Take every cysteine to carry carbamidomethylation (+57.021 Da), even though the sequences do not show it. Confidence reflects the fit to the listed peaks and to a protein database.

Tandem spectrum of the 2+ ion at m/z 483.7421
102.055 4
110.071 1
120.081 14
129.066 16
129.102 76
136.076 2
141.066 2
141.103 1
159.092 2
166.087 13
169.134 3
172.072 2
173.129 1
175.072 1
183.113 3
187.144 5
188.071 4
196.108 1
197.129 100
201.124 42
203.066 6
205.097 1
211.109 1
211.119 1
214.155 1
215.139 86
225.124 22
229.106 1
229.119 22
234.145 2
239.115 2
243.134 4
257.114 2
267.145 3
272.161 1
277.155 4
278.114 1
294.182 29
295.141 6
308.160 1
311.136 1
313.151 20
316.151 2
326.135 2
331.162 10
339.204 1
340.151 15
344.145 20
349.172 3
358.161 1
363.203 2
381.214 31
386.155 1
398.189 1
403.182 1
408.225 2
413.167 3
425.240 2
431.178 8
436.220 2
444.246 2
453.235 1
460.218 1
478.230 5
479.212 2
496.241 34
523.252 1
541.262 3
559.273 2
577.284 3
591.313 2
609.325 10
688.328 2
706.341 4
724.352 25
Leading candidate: EIDLDSKF - secure
Taxon: Caenorhabditis elegans | Precursor neutral mass: 965.470 Da | Termini: one end was not made by the enzyme | Order not fixed by the main ion series: E1-I2
Identified fragments: y1 at 166.087, y2 at 294.182, y3 at 381.214, y4 at 496.241, y5 at 609.325, y6 at 724.352, b2 at 243.134, b3 at 358.161, y2-NH3 at 277.155, y3-H2O at 363.203, y4-H2O at 478.230, y4-NH3 at 479.212, y5-H2O at 591.313, y6-H2O at 706.341, b2-H2O at 225.124, b3-H2O at 340.151, b4-H2O at 453.235, a1 at 102.055, a2 at 215.139, int DS-CO at 175.072, int ID-CO at 201.124, int DS at 203.066, int ID at 229.119, int DSK-H2O at 313.151, int LDS at 316.151, int DSK at 331.162, int DLD at 344.145, int DLDS at 431.178, int LDSK at 444.246, Imm-F at 120.081

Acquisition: Sample source (organism): Caenorhabditis elegans. Experimental condition: strain: syp-4::ha(ie29); gfp::cosa-1(meIs8); genotype: HA-tagged SYP-4, GFP-tagged COSA-1; material: meiotic nuclei from germline; time: young adult (48 hours after L1); medium: peptone-enriched nematode growth medium with E. coli OP50; treatment: bait: anti-HA antibody (SYP-4::HA); extract: anti-HA immunoprecipitation, in-gel digestion. Protease used: chymotrypsin.